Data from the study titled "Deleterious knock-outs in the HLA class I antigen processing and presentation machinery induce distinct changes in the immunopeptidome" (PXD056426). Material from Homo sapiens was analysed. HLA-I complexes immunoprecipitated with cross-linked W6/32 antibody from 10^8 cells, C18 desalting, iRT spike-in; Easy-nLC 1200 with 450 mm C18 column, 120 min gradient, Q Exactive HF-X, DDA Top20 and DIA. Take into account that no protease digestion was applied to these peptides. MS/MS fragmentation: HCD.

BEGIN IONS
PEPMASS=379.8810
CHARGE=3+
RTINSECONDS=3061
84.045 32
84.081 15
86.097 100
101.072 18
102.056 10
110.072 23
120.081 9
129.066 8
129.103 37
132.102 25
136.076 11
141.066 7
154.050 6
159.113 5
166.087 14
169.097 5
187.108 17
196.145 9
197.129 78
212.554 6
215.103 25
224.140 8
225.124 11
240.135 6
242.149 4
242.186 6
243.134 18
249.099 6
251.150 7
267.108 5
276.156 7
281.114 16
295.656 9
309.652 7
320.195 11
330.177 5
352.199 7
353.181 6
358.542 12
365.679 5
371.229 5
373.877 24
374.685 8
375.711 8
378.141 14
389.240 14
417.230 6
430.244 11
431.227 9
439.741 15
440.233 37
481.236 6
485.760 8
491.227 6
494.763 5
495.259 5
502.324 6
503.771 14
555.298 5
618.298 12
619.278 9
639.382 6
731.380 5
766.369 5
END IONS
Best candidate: QLQEHIKEL
Probability: 99%
Other candidates: -
Mods: none
Molecular formula: C50H84N14O16
Calculated monoisotopic mass: 1136.6190 Da
Error: +1.9 ppm
Matched intensity: 58%
Protein match: Histone deacetylase 9 (HDAC9, Q9UKV0)
Location: 82-90
Assignments:
m/z 86.097: imm. L/I
m/z 440.233: y(7)-NH3++
m/z 84.045: imm. E-H2O
m/z 132.102: y(1)
m/z 373.877: precursor-H2O+++
m/z 110.072: imm. H
m/z 101.072: a(1)
m/z 243.134: y(2)-H2O
m/z 84.081: imm. K-NH3
m/z 439.741: y(7)-H2O++
m/z 389.240: y(3)
m/z 503.771: b(8)++
m/z 618.298: b(5)-H2O
m/z 225.124: b(2)-NH3
m/z 430.244: b(7)-H2O++
m/z 320.195: y(5)++
m/z 102.056: imm. E
m/z 619.278: b(5)-NH3
m/z 224.140: b(2)-H2O
m/z 375.711: y(6)-H2O++
m/z 251.150: int HI
m/z 352.199: b(3)-H2O
m/z 309.652: b(5)-H2O++
m/z 242.186: int IK
m/z 502.324: y(4)
m/z 353.181: b(3)-NH3
m/z 639.382: y(5)
m/z 249.099: int EH-H2O
m/z 481.236: b(4)-H2O
m/z 371.229: y(3)-H2O
m/z 267.108: int EH
m/z 494.763: b(8)-H2O++
m/z 731.380: b(6)-H2O
m/z 495.259: b(8)-NH3++
m/z 242.149: b(2)